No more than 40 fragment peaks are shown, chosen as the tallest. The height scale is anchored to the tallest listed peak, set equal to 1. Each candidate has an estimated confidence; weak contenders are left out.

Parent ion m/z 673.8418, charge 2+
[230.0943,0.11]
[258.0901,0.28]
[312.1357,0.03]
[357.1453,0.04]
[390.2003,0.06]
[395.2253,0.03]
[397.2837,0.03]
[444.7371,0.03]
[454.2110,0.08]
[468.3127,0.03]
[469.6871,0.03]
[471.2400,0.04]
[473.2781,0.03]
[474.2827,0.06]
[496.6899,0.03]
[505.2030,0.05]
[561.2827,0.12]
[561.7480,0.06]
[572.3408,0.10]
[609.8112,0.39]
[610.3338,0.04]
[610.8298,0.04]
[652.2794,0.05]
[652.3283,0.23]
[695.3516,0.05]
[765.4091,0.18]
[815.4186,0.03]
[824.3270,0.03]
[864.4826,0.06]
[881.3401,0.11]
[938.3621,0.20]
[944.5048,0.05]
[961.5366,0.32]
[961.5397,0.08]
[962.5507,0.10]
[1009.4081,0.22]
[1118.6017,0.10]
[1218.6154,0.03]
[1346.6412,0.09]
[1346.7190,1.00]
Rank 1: GAPC[Carbamidomethyl]PVIYVNEK
Estimated confidence: high, 99%
Runners-up: nothing close
Monoisotopic mass: 1345.6700 Da | Mass error: -0.7 ppm | From protein: Holdfast glycosyl transferase family 2 protein HfsL (hfsL, A0A0H3C8V6) | Residues: 58-69 | Taxon: Caulobacter vibrioides | Neutral mass: 1345.669 Da | Residues the ladder does not order: G1-A2, Y8-V9, N10-K12
What each peak is: y10^2 609.8112, y8 961.5366, y5 652.3283, y6 765.4091, y9^2 561.2827, int. PVIYV 572.3408, int. PC[Carbamidomethyl]PV 454.2110, y7 864.4826, y3 390.2003, y8-NH3 944.5048, b7 695.3516, int. PVIY 473.2781, y10 1218.6154

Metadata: The sample analysed here came from Caulobacter vibrioides NA1000. Experimental condition: strain: NA1000; material: whole cells. The proteins were cleaved with trypsin. Analysis was carried out on timsTOF Pro.